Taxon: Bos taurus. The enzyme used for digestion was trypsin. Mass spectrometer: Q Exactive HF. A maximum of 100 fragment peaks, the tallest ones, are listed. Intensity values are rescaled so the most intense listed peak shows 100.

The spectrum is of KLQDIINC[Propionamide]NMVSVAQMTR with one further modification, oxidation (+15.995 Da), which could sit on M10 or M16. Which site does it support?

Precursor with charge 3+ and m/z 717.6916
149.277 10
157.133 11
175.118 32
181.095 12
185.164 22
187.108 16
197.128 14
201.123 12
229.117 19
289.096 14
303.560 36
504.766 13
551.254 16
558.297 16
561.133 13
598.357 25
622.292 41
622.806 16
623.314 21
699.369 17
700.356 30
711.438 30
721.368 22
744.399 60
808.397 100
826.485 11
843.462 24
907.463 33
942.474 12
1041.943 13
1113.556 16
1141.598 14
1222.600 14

The location is M16: KLQDIINC[Propionamide]NMVSVAQM[Oxidation]TR. Evidence: y(6) at 721.368, y(7) at 808.397 and y(8) at 907.463. Fits M16. Does not fit M10.

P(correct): 0.90
Peaks accounted for:
y(1) 175.12
y(4) 551.25
y(5) 622.29
y(6) 721.37
y(7) 808.40
y(8) 907.46
b(5) 598.36
b(6) 711.44
b(9) 1113.56
b(10)++ 622.81
y(5)-CH4SO 558.30
y(7)-CH4SO 744.40
y(8)-CH4SO 843.46
internal VS 187.11
internal DI-CO 201.12
internal DI 229.12
internal NC[Propionamide] 289.10